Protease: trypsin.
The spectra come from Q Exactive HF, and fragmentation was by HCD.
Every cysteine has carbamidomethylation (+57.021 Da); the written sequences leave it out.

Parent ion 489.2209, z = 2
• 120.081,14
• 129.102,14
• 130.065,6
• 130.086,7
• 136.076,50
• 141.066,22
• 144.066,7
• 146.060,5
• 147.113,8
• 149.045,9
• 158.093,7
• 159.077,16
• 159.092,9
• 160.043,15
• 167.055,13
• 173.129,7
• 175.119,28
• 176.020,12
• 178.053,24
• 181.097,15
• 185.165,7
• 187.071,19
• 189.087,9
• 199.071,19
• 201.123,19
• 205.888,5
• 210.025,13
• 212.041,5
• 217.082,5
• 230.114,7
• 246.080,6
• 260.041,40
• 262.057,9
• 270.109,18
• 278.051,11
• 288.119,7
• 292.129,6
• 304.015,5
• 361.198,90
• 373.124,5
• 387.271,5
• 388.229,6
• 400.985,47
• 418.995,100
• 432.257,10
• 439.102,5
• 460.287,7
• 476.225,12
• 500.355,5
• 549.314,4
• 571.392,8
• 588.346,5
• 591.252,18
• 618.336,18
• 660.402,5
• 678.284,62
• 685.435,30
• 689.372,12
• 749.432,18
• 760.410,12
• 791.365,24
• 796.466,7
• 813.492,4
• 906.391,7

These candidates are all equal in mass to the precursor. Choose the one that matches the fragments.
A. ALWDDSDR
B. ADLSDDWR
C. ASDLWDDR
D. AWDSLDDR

Answer: B

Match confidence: 0.99
Ion assignments:
* 361.198 = y2
* 678.284 = y5
* 175.119 = y1
* 791.365 = y6
* 187.071 = b2
* 591.252 = y4
* 159.077 = a2
* 476.225 = y3
* 159.092 = imm. W
* 906.391 = y7
* 158.093 = y1-NH3
Another precursor seems to contribute: DTAAWTVGR [z=2] - b2 217.082, b3 288.119, y4 432.257, y5 618.336, y6 689.372, y7 760.410